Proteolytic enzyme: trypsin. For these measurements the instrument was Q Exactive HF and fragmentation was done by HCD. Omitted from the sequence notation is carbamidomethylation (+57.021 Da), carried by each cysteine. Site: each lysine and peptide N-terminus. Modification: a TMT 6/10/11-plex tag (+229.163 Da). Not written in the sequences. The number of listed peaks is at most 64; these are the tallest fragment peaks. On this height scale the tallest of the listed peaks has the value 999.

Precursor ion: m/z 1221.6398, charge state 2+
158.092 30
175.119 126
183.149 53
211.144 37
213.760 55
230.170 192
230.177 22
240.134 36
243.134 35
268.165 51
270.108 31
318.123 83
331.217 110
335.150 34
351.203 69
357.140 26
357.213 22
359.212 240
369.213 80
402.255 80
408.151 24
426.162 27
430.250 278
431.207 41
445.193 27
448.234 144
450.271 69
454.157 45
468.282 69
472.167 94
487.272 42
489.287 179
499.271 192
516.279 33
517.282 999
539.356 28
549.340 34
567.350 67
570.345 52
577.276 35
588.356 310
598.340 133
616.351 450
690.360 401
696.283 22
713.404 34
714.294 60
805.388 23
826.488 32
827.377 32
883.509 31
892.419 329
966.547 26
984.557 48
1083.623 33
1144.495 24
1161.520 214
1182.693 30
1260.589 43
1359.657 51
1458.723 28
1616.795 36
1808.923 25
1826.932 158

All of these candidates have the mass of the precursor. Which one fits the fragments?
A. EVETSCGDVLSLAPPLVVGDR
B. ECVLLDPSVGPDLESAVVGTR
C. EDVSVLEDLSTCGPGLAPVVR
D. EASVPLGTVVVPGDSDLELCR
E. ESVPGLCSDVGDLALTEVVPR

(D)
Matched b and y ions: 2 for A, 2 for B, 2 for C, 23 for D and 2 for E.

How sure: 99%
Peaks accounted for: 158.092 [y1-17], 175.119 [y1], 183.149 [internal-PL-28], 211.144 [internal-PL], 230.170 [whole tag], 243.134 [internal-LE], 268.165 [internal-PLG], 270.108 [internal-PGD], 318.123 [y2-17], 331.217 [a1], 335.150 [y2], 357.140 [internal-PGDS], 357.213 [internal-GTVV], 359.212 [b1], 369.213 [internal-PLGT], 402.255 [a2], 430.250 [b2], 431.207 [y3-17], 445.193 [internal-SDLE], 448.234 [y3], 468.282 [internal-PLGTV], 472.167 [internal-PGDSD], 489.287 [a3], 499.271 [b3-18], 517.282 [b3], 567.350 [internal-PLGTVV], 577.276 [y4], 588.356 [a4], 598.340 [b4-18], 616.351 [b4], 690.360 [y5], 713.404 [b5], 805.388 [y6], 826.488 [b6], 883.509 [b7], 892.419 [y7], 966.547 [b8-18], 984.557 [b8], 1083.623 [b9], 1144.495 [y10-17], 1161.520 [y10], 1182.693 [b10], 1260.589 [y11], 1359.657 [y12], 1458.723 [y13], 1616.795 [y15], 1808.923 [y17-18], 1826.932 [y17]